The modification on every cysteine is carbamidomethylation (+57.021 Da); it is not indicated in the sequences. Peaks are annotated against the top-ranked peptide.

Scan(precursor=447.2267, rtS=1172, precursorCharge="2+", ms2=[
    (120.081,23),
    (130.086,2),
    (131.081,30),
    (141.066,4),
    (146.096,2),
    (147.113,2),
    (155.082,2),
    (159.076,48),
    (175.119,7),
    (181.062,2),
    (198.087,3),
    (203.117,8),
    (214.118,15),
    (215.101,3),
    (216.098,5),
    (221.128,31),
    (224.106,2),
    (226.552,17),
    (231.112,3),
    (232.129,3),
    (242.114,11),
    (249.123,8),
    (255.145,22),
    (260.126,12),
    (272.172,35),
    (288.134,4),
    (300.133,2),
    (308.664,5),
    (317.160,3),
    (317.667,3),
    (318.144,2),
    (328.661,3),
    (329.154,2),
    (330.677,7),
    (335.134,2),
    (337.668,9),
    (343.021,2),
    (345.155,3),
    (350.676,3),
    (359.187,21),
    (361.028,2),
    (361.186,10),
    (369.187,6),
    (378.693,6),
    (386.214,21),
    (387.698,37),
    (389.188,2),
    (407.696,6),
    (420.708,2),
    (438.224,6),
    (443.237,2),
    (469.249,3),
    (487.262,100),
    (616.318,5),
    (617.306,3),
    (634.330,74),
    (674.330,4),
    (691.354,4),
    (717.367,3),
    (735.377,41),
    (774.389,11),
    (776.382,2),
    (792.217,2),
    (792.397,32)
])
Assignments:
ion	m/z
y1 +R	175.12
y2 +P	272.17
y3 +N	386.21
y4 +T	487.26
y5 +F	634.33
y5++	317.67
y6 +T	735.38
y7 +G	792.40
b2 +TG	159.08
b3 +T	260.13
y2-NH3	255.15
y3-NH3	369.19
y4-H2O	469.25
y5-H2O	616.32
y5-NH3	617.31
y5-H2O++	308.66
y6-H2O	717.37
y6-H2O++	359.19
y7-H2O	774.39
y7-H2O++	387.70
b2-H2O	141.07
b3-H2O	242.11
a2	131.08
a3	232.13
prec-H2O++	438.22
internal-TN-H2O	198.09
internal-TN	216.10
internal-TF-CO	221.13
internal-TF-H2O	231.11
internal-TF	249.12
imm. F	120.08
Proposed sequence: TGTFTNPR
Assignment confidence: 99%
Could also be: -
Chemical formula: C38H60N12O13
Error: -1.6 ppm
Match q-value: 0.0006
Specificity: one end was not made by the enzyme
Order not shown by the fragments: none

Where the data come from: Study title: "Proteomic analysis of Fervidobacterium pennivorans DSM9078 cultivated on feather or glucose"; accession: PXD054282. The biological material was derived from Fervidobacterium pennivorans DSM 9078. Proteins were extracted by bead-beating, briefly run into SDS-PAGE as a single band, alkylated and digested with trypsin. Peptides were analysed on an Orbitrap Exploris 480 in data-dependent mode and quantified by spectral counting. Sample details: strain: DSM 9078; genome: CP003260. The digesting enzyme was trypsin. MS instrument: Orbitrap Exploris 480.